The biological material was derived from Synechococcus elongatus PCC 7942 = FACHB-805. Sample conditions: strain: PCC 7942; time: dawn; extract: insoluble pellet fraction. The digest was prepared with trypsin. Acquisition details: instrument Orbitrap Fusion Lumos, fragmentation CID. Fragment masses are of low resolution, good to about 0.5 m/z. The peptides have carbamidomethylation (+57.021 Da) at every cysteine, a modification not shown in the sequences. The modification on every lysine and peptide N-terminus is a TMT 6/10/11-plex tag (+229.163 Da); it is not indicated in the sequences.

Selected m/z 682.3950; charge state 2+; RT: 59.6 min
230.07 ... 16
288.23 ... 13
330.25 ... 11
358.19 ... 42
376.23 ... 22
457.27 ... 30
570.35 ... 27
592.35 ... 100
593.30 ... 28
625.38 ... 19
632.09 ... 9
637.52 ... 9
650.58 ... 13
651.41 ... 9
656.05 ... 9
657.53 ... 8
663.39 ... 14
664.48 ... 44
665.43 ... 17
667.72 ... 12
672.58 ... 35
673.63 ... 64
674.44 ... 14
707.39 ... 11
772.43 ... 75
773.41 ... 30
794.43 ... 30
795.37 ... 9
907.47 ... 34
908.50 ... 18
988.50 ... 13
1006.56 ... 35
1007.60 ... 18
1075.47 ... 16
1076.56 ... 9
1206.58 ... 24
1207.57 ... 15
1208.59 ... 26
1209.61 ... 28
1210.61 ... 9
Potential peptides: {"QVLSDSEK": "99%"}
Modified residues: only the fixed ones
Elemental formula: C53[13C]8H104N12[15N]2O20
Intensity explained: 63%
Bonds covered: 6 of 7
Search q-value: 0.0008
Protein: Allophycocyanin alpha-B chain (syc1273_d, P11390)
Protein positions: 41-48
Species: Synechococcus sp.
Precursor neutral mass: 1362.775 Da
Stretches of unproven order: S6-E7
Peak identities:
ion	m/z
y1 +K	376.23
y3 +SE	592.35
y4 +D	707.39
y5 +S	794.43
y6 +L	907.47
y7 +V	1006.56
b1 +Q	358.19
b2 +V	457.27
b3 +L	570.35
b4 +S	657.53
b5 +D	772.43
b7 +SE	988.50
a1	330.25
prec-H2O++	673.63
y3 isotope	593.30
b5 isotope	773.41
y5 isotope	795.37
y6 isotope	908.50
y7 isotope	1007.60